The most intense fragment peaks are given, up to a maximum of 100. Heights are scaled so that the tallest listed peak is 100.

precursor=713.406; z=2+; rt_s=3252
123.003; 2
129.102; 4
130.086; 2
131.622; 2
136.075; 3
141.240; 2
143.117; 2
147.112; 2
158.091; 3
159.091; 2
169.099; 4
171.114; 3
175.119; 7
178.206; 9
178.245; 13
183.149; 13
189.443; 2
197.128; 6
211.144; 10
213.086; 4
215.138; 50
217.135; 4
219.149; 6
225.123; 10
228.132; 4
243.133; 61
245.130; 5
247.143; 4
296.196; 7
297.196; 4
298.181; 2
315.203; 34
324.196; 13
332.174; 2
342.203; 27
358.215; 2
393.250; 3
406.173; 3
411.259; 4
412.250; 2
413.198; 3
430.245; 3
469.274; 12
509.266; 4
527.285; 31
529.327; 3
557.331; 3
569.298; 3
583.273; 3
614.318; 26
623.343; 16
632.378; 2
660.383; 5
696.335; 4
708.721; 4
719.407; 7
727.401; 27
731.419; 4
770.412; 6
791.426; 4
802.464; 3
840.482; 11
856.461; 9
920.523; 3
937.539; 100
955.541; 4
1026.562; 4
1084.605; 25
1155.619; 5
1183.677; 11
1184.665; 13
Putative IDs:
1. EIVFPILSPDPAK (99%)
Cleavages seen: 9 of 12
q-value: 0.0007
Assignments:
y1-H2O	129.10
y1-NH3	130.09
y1	147.11
internal PA	169.10
internal PI-CO	183.15
internal PI	211.14
internal PD	213.09
a2	215.14
internal FP-CO	217.14
internal VF-CO	219.15
b2-H2O	225.12
b2	243.13
internal FP	245.13
internal VF	247.14
y3-H2O	297.20
y3-NH3	298.18
y3	315.20
b3-H2O	324.20
b3	342.20
internal FPI	358.22
internal PILS	411.26
y4-NH3	413.20
y9^2+	469.27
y5-H2O	509.27
y5	527.29
y6	614.32
internal PILSPD	623.34
y7	727.40
y8	840.48
y9-NH3	920.52
y9	937.54
y10	1084.61
y11	1183.68

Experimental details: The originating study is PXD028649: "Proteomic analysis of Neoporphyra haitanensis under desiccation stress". Source organism: Pyropia haitanensis. The sample: material: thalli; treatment: desiccation to 5% relative water content. Enzyme: trypsin. Instrument: Orbitrap Fusion Lumos; fragmentation: HCD.